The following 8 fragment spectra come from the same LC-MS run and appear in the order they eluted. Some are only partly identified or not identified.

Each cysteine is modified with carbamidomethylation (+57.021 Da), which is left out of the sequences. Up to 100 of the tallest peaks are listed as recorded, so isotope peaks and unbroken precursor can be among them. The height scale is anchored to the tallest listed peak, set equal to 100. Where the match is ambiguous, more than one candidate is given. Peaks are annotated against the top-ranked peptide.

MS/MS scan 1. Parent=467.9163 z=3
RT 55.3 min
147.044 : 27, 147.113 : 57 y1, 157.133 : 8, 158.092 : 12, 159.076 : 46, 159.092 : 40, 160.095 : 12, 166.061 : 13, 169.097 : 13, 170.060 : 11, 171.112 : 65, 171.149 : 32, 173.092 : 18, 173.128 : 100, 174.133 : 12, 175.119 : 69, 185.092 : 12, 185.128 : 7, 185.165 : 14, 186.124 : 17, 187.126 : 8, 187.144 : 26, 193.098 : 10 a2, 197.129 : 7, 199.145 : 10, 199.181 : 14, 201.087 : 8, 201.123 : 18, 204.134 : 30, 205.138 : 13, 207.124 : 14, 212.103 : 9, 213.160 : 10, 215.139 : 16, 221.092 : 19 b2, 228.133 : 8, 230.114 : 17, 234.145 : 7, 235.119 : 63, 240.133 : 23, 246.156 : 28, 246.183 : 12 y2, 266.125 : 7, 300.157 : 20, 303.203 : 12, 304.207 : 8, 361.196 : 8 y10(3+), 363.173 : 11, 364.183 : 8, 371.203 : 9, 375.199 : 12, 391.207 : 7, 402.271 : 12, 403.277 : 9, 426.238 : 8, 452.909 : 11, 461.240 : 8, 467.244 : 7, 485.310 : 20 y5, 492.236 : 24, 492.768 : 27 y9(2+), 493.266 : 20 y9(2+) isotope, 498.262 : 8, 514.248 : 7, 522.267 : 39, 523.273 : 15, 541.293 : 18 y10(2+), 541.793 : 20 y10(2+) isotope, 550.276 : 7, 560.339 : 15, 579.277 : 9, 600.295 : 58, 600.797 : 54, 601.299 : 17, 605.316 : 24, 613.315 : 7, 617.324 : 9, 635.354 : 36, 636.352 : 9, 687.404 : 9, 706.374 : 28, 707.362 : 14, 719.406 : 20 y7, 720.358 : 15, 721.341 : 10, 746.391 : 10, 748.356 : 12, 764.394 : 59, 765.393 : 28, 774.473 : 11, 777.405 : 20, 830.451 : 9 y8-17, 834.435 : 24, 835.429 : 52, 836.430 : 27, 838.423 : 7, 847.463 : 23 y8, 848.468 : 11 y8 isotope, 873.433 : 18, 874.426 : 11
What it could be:
1. YGVPHQFSPAAVK selected as M+1 0.90
Modified residues: none
Chemical formula: C66H97N17O17
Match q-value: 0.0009

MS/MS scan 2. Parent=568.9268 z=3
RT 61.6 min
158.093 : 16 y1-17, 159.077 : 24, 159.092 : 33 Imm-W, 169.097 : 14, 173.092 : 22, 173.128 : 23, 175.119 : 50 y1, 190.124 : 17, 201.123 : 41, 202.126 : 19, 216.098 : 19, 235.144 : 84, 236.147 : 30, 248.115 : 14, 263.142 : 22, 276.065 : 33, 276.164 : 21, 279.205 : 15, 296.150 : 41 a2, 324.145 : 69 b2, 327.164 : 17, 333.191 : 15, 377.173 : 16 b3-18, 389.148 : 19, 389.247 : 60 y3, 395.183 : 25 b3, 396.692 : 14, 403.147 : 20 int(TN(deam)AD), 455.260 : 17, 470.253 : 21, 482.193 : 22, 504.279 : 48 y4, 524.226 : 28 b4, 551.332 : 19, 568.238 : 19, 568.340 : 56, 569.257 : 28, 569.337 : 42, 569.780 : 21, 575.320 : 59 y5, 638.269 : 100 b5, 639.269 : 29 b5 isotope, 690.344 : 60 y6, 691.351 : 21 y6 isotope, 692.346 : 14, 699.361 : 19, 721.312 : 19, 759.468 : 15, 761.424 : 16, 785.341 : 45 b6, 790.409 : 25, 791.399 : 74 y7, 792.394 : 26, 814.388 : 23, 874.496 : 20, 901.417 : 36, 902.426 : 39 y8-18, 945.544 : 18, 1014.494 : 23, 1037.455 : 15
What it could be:
1. HWAENFETN(deam)ADTIR 0.90
Modified residues: deamidation on N9
Chemical formula: C74H105N21O26

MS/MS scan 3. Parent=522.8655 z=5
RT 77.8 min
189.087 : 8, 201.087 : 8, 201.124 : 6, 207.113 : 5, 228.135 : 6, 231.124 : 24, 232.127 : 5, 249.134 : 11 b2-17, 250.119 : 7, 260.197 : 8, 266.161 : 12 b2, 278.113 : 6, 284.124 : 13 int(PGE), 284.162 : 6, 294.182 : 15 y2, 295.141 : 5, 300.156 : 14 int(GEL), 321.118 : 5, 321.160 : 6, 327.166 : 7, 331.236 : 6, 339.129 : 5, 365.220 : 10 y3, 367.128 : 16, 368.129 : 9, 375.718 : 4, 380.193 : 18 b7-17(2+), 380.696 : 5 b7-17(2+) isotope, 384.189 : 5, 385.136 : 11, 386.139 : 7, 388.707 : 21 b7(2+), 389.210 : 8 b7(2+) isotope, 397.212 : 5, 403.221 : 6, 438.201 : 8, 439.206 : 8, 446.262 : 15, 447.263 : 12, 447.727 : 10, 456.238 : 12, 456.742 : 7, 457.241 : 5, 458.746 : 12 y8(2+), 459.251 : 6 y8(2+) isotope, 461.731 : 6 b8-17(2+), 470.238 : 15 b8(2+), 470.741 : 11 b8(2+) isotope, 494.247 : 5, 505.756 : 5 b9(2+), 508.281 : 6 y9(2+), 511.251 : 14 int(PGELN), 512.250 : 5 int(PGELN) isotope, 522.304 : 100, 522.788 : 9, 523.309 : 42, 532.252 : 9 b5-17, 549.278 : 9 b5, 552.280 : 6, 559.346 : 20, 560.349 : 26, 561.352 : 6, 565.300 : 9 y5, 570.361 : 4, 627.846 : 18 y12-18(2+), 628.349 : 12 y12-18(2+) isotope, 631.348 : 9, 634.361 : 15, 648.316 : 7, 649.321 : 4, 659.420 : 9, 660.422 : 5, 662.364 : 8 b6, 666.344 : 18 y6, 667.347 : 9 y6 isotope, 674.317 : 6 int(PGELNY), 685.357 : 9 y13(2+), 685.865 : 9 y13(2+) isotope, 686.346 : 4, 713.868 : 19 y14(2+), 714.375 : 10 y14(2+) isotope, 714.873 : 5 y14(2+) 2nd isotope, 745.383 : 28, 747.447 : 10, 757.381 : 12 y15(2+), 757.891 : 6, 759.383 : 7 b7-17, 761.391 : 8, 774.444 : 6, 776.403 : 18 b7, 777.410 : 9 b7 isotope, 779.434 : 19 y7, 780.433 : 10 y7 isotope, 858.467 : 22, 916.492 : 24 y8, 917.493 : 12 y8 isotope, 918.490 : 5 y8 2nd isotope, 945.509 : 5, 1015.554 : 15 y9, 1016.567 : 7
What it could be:
1. KHPGELNYASSGN(-nh3)GTVVHLTAEAFK 0.75

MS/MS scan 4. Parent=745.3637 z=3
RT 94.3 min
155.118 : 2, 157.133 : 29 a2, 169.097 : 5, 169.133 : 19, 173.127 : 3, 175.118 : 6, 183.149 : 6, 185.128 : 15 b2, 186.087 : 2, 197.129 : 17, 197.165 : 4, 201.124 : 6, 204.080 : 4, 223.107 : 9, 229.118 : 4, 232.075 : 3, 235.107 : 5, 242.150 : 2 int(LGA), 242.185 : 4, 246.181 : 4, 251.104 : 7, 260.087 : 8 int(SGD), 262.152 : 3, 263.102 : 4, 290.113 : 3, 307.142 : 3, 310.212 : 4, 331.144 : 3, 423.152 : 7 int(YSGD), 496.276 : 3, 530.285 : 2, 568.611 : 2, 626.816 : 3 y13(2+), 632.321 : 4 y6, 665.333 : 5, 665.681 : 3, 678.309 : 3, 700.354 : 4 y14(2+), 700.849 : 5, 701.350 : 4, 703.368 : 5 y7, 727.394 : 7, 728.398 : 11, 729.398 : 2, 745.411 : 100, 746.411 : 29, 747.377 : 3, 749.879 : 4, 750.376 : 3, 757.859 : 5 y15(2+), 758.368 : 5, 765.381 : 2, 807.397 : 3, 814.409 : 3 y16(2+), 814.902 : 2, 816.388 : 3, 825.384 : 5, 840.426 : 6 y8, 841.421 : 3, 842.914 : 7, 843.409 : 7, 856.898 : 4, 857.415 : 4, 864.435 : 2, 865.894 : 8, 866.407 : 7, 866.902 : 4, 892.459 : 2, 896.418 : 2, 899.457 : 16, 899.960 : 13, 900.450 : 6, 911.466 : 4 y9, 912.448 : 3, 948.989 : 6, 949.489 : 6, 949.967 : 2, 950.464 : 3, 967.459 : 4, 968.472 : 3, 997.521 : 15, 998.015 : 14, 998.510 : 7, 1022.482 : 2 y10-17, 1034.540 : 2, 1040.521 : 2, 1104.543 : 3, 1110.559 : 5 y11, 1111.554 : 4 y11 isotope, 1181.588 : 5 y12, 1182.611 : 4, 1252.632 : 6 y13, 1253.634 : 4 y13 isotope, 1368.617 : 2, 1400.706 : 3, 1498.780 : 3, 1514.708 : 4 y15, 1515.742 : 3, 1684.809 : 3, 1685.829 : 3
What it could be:
1. AIYSGDLN(deam)FAAAQAHADKLGAE 0.90
Modified residues: deamidation on N8
Chemical formula: C98H148N26O34

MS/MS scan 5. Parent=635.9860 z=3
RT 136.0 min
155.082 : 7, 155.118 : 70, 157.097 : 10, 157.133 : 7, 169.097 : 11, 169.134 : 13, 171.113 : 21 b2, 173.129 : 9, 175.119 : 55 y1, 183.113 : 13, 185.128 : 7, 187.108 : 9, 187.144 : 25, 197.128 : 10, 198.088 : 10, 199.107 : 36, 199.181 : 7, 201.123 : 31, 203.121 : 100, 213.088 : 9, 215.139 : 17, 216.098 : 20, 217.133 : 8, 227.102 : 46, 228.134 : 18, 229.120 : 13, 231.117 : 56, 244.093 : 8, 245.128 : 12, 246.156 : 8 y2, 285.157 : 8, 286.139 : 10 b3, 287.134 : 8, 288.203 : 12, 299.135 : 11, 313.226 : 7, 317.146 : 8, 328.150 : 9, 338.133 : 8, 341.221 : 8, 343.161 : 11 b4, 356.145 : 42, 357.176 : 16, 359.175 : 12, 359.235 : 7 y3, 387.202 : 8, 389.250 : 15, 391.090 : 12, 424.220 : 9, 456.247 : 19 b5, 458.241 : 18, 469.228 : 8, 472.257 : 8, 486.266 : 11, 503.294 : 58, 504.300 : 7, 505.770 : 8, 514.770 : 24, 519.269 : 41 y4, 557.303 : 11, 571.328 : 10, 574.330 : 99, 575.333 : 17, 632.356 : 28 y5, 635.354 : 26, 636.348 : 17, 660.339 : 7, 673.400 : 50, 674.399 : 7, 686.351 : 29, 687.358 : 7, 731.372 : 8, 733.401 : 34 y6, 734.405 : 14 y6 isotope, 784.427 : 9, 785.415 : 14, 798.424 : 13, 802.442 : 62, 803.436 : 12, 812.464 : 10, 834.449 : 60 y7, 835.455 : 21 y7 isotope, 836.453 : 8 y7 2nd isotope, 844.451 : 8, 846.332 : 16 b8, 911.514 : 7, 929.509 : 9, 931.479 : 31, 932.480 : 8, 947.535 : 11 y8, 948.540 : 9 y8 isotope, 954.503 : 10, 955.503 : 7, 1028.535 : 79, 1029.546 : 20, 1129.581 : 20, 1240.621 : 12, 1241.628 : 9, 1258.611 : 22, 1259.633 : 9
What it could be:
1. VAN(deam)GLCDDLLTTLCIAR 0.98
Modified residues: deamidation on N3
Chemical formula: C79H136N22O28S2
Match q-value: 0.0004

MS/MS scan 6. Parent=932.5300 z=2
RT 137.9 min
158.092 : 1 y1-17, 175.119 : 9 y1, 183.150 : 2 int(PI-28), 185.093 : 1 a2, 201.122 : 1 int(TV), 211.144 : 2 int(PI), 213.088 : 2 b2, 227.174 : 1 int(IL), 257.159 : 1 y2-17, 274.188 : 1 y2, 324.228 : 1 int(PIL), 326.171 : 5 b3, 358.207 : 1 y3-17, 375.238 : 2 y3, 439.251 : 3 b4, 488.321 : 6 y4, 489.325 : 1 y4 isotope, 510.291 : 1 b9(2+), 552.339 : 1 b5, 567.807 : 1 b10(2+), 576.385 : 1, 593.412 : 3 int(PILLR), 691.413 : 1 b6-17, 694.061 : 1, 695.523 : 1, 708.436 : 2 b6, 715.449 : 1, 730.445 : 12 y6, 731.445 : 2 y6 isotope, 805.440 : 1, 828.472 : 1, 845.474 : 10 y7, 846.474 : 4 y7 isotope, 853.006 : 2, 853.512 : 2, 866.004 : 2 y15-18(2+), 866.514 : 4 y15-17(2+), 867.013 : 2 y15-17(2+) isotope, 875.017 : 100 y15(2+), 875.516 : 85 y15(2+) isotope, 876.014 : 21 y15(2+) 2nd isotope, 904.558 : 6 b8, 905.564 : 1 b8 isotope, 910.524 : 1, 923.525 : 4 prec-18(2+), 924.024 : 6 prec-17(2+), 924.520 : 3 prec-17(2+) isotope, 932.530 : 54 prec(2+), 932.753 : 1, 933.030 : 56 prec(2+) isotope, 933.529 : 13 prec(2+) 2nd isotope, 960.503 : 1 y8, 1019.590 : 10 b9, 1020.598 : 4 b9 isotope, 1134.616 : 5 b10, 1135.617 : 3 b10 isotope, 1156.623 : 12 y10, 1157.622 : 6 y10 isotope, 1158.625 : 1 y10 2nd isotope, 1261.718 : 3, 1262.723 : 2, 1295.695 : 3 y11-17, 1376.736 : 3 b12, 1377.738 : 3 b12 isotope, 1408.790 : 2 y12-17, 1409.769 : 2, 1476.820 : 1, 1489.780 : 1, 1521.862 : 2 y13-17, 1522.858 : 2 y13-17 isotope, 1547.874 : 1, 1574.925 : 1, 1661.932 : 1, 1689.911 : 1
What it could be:
1. DPILLRPVDDLELTVR 0.99
Modified residues: none
Chemical formula: C83H142N22O26
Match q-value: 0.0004
Peptide ends: one end was not made by the enzyme

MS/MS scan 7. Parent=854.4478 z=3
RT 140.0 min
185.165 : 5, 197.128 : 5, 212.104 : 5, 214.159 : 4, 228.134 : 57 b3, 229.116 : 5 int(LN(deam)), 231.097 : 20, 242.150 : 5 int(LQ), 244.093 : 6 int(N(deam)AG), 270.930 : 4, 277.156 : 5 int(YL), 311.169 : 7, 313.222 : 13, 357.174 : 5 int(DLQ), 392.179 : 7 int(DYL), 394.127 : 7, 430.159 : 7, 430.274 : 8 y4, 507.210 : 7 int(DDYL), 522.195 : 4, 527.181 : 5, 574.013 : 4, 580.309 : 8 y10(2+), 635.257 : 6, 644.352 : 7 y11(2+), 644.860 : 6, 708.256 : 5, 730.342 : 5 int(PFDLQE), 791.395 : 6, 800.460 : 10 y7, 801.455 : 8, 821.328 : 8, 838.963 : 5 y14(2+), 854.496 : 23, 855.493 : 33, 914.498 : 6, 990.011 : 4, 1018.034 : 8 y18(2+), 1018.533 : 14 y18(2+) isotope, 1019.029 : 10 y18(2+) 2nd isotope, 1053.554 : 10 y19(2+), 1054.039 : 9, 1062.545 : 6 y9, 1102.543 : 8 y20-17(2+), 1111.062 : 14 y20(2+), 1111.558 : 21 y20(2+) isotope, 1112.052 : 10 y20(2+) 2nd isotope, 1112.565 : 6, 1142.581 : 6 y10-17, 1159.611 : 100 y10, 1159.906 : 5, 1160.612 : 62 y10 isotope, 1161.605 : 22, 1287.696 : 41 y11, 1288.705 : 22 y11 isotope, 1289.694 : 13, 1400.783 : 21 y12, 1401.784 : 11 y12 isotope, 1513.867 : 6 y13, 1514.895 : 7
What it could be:
1. VAGLN(deam)AGADDYLIKPFDLQELAAR 0.90
Modified residues: deamidation on N5
Chemical formula: C115H181N29O37

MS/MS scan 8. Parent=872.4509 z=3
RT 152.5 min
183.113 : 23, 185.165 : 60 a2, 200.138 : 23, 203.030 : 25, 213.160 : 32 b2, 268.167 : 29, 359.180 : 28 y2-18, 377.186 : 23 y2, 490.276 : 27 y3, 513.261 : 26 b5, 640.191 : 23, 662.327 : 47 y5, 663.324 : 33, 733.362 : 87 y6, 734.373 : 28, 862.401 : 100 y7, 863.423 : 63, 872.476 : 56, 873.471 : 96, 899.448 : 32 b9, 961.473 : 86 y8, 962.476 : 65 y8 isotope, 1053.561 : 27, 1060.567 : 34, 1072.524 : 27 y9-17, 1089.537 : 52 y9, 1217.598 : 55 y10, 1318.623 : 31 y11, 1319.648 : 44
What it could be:
1. IVDNATGEVLTALTQQVEAGDIW(ox)R 0.70

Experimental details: The sample originates from Cupriavidus metallidurans CH34. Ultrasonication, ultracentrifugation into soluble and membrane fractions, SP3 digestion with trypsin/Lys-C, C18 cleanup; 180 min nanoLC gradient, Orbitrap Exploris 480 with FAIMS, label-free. The sample: medium: Tris-buffered mineral salt medium with sodium gluconate. Proteolysis was carried out with trypsin. Fragmentation was carried out by HCD, with Orbitrap Exploris 480 as the instrument.